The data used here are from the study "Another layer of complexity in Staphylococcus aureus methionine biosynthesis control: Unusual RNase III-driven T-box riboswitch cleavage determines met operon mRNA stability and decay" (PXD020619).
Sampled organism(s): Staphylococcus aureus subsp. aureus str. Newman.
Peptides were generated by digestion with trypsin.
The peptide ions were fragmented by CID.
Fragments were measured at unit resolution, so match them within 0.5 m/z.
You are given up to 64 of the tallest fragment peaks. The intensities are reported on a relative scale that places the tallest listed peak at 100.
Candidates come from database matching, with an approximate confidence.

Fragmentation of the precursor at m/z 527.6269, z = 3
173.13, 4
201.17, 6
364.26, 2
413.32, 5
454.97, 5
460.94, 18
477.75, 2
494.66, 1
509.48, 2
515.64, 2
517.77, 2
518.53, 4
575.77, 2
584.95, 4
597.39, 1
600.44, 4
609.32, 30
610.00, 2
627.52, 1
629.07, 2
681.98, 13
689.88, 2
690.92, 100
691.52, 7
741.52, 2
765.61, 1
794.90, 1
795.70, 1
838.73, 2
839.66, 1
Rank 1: TVYPLDK(+8)ETIIDR(+10)
Estimated confidence: fairly high
Lower-ranked matches: none in contention
PTMs: a heavy SILAC label on K7 and a heavy SILAC label on R13; Monoisotopic mass: 1579.8576 Da; Matched intensity: 80%; Protein match: Pyruvate dehydrogenase E1 component subunit beta (NWMN_1422, A0A0H3KGN6); Neutral mass: 1579.859 Da
Assignments:
173.13, 4 <a2>
201.17, 6 <b2>
364.26, 2 <b3>
413.32, 5 <unassigned>
454.97, 5 <unassigned>
460.94, 18 <y11 3+ or b4>
477.75, 2 <unassigned>
494.66, 1 <unassigned>
509.48, 2 <unassigned>
515.64, 2 <unassigned>
517.77, 2 <unassigned>
518.53, 4 <unassigned>
575.77, 2 <b10-H2O 2+>
584.95, 4 <b10 2+>
597.39, 1 <unassigned>
600.44, 4 <y10-H2O 2+>
609.32, 30 <y10 2+>
610.00, 2 <unassigned>
627.52, 1 <unassigned>
629.07, 2 <unassigned>
681.98, 13 <y11-H2O 2+>
689.88, 2 <unassigned>
690.92, 100 <y11 2+>
691.52, 7 <unassigned>
741.52, 2 <unassigned>
765.61, 1 <unassigned>
794.90, 1 <unassigned>
795.70, 1 <unassigned>
838.73, 2 <unassigned>
839.66, 1 <unassigned>